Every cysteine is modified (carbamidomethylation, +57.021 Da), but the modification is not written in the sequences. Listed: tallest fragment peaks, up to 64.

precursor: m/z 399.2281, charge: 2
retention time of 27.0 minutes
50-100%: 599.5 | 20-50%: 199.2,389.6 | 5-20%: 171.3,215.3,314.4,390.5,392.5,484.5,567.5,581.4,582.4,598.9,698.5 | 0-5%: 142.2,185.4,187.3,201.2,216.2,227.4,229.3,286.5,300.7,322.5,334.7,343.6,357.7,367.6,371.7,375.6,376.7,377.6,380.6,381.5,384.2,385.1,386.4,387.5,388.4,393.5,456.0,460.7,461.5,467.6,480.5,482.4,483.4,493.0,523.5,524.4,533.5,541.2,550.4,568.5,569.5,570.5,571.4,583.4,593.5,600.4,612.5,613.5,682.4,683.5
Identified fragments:
387.5  y(3)
484.5  y(4)
599.5  y(5)
698.5  y(6)
199.2  b(2)
314.4  b(3)
581.4  y(5)-H2O
171.3  a(2)
582.4  y(5)-H2O isotope
600.4  y(5) isotope
Best match: VVDPFSK(+6) (0.95)
Molecular formula: C31[13C]6H58N8O11; Theoretical neutral mass: 796.4426 Da; Backbone bonds with an ion: 4 of 6; Protein match: Small ribosomal subunit protein eS1 (RPS3A, P61247); Order not shown by the fragments: F5-K7

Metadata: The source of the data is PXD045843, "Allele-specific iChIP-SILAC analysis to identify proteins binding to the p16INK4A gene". Sample source (organism): Homo sapiens. Sample conditions: strain: HCT116; material: cells; treatment: anti-FLAG immunoprecipitation (iChIP of p16INK4A locus). Proteins were subjected to digestion with trypsin. Mass spectrometer LTQ Orbitrap Velos, fragmentation CID. Expect fragment mass errors of up to 0.5 m/z.